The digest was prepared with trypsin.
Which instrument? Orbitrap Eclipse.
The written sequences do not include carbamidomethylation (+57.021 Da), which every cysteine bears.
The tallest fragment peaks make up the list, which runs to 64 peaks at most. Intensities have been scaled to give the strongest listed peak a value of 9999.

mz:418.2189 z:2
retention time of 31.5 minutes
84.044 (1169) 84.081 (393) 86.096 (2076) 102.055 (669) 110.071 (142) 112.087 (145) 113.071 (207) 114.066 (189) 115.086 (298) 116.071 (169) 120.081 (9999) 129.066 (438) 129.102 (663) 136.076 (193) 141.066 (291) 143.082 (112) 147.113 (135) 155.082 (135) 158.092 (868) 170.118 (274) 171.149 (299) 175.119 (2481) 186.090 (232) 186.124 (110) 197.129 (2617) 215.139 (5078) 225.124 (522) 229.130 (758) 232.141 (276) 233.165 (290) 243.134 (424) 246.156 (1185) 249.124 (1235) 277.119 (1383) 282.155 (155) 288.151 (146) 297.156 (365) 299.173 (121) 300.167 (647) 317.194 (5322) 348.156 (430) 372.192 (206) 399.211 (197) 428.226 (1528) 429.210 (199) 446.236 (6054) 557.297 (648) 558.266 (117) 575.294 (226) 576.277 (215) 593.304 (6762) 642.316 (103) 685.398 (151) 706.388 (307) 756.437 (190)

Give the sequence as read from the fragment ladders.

In neutral form, the 2+ precursor at m/z 418.2189 has a mass of 834.423 Da.

y ions in order from the C-terminus, measured from water plus a proton (19.018):
y1 175.119: +156.101 = R
y2 246.156: +71.037 = A
y3 317.194: +71.038 = A
y4 446.236: +129.042 = E
y5 593.304: +147.068 = F
y6 706.388: +113.084 = L/I
Between the last y ion and the whole peptide (MH+): 129.04 = E

Matched to ELFEAAR, 834.424 Da calc. The steps do not tell L from I, so the letters chosen there are not shown by the ladders.

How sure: very high, 99%
Ion assignments: 84.044 immonium E-H2O | 86.096 immonium L/I | 102.055 a1 | 112.087 immonium R-NH3 | 115.086 int AA-CO | 120.081 immonium F | 143.082 int AA | 158.092 y1-NH3 | 175.119 y1 | 215.139 a2 | 225.124 b2-H2O | 229.130 y2-NH3 | 243.134 b2 | 246.156 y2 | 249.124 int FE-CO | 277.119 int FE | 288.151 y5-H2O^2 | 297.156 y5^2 | 300.167 y3-NH3 | 317.194 y3 | 348.156 int FEA | 372.192 b3-H2O | 428.226 y4-H2O | 429.210 y4-NH3 | 446.236 y4 | 575.294 y5-H2O | 576.277 y5-NH3 | 593.304 y5 | 706.388 y6